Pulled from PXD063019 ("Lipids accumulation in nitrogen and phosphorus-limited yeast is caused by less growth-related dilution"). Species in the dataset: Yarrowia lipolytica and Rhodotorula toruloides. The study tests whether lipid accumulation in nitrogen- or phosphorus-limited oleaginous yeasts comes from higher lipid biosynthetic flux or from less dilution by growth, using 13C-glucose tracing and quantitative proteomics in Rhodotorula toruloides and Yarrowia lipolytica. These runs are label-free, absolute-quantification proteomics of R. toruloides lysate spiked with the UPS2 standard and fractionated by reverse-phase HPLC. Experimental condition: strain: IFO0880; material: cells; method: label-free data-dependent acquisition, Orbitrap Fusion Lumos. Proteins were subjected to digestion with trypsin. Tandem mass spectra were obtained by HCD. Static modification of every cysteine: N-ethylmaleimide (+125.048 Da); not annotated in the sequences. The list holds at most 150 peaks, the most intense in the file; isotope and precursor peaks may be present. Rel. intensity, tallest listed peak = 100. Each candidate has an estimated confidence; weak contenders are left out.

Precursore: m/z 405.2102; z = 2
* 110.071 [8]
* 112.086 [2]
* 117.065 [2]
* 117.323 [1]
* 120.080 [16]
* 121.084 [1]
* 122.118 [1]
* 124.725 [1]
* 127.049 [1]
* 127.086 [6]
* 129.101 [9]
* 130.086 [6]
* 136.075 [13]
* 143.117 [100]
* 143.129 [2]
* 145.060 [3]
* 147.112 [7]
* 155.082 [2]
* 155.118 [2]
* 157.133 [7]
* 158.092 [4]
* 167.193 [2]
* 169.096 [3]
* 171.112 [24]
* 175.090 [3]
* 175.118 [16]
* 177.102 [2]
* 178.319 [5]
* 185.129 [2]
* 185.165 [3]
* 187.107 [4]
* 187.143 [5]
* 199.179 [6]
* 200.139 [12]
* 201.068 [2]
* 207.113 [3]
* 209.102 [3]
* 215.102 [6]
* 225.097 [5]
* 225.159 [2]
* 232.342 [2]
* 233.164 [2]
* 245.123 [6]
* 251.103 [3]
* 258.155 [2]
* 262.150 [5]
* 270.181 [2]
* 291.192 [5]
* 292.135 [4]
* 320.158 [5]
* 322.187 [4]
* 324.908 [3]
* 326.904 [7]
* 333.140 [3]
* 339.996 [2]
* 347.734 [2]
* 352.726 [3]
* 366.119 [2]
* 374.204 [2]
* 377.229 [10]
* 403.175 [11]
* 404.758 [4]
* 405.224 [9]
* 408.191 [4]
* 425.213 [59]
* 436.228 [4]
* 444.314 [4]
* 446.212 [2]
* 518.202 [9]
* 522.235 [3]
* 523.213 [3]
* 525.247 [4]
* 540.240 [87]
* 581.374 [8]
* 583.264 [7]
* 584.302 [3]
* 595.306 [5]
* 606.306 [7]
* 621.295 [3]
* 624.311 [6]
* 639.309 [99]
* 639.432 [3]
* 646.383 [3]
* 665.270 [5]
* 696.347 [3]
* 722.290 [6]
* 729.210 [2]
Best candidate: GLVDYSR
Assignment confidence: 98%
Modifications: none
Theoretical neutral mass: 808.4079 Da
Precursor mass error: -2.6 ppm
Matched intensity: 60%
Bond coverage: 5 of 6
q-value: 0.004
Specificity: one end was not made by the enzyme
Order not shown by the fragments: G1-L2
Assigned peaks:
175.118,y1 +R
262.150,y2 +S
425.213,y3 +Y
540.240,y4 +D
639.309,y5 +V
320.158,y5^2
171.112,b2 +GL
270.181,b3 +V
158.092,y1-NH3
245.123,y2-NH3
408.191,y3-NH3
523.213,y4-NH3
621.295,y5-H2O
143.117,a2
187.107,internal-VD-CO
215.102,internal-VD
251.103,internal-YS
112.086,immonium R-NH3
136.075,immonium Y